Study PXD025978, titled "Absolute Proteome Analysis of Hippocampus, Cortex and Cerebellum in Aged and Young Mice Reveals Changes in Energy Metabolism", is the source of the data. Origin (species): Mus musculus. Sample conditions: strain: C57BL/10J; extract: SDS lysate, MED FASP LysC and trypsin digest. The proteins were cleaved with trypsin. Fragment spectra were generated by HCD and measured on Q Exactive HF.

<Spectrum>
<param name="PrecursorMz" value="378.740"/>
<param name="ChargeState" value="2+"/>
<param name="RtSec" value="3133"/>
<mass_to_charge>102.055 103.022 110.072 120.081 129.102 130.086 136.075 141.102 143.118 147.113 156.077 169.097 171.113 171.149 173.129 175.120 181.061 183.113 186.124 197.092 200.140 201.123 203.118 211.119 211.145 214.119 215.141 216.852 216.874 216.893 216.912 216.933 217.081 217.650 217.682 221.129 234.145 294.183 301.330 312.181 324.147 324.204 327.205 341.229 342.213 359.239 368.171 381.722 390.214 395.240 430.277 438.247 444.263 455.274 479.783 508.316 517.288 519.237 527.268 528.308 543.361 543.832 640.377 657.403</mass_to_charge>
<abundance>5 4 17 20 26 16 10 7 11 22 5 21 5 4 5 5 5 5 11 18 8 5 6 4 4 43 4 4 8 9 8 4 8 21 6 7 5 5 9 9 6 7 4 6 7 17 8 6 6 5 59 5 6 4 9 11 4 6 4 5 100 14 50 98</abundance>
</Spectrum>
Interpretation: VNLALAR, confident
Monoisotopic mass: 755.4654 Da | Bonds covered: 5 of 6 | Protein's organism: Mus musculus | Residues the ladder does not order: L5-A6
Identified fragments: 543.361: y5 | 657.403: y6 | 430.277: y4 | 640.377: y6-NH3 | 214.119: b2 | 197.092: b2-NH3 | 359.239: y3 | 186.124: a2 | 342.213: y3-NH3 | 341.229: y3-H2O | 175.120: y1 | 327.205: b3